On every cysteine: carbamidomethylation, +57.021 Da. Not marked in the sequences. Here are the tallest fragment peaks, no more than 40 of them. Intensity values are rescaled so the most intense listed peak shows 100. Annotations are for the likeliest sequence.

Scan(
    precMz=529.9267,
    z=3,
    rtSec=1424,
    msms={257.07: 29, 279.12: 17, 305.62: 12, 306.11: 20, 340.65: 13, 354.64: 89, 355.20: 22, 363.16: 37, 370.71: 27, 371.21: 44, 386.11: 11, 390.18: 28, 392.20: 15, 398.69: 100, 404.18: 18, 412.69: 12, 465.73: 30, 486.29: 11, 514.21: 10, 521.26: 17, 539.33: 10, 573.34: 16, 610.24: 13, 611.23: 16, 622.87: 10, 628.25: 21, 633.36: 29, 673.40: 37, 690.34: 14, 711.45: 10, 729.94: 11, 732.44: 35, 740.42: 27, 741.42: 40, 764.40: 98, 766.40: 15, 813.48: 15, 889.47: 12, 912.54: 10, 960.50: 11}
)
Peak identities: 690.34 = y6
ID: GNDEVQAALDEASLR
Confidence: 0.60

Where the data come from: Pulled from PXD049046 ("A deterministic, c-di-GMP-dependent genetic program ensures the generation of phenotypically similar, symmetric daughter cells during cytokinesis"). The biological material was derived from Myxococcus xanthus. The protein sample was treated with trypsin for digestion. Acquired on Orbitrap Exploris 480 with HCD.